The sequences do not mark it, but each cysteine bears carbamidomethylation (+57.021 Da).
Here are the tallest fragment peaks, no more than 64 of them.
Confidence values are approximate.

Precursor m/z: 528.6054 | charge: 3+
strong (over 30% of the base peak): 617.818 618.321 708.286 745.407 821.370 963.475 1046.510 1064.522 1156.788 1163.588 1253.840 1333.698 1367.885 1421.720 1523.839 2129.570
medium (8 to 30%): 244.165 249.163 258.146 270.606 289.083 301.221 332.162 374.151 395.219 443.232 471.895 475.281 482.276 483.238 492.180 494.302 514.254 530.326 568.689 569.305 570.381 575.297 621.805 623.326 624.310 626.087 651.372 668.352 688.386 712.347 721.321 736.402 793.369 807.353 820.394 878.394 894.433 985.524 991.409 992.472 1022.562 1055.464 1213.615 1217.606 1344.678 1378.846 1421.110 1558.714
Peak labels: y2 +PK = 244.165; y4 +HI = 494.302; y6 +GH = 688.386; y7 +G = 745.407; y8 +W[Dioxidation] = 963.475; y9 +T = 1064.522; y10 +V = 1163.588; y11²⁺ +A = 617.818; y12 +V = 1333.698; y9-H2O = 1046.510; y11-NH3 = 1217.606; b3-H2O = 332.162; b8-H2O = 878.394; int(SVA) = 258.146
Putative peptide: YSVAVTW[Dioxidation]GGHHIPK
P(correct): 0.90
Could also be: none
Modifications: dioxidation on W7 | Formula: C73H106N20O20 | Error: +3.2 ppm | Share of listed intensity explained: 29% | Bonds covered: 9 of 13 | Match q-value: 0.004 | Taxon: Mus musculus | Measured neutral mass: 1582.794 Da | Order not shown by the fragments: Y1-S2, G9-H10, H11-I12, P13-K14

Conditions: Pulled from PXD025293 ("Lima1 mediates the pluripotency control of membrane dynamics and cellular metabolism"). Species: Mus musculus. The sample: treatment: proximity-dependent biotinylation of Lima1 interactors; extract: anti-biotin antibody enrichment of biotinylated peptides. Proteins were subjected to digestion with trypsin. Which instrument? timsTOF Pro. These are deconvoluted peaks, so an ion of higher charge, the precursor included, can appear at its 1+ m/z.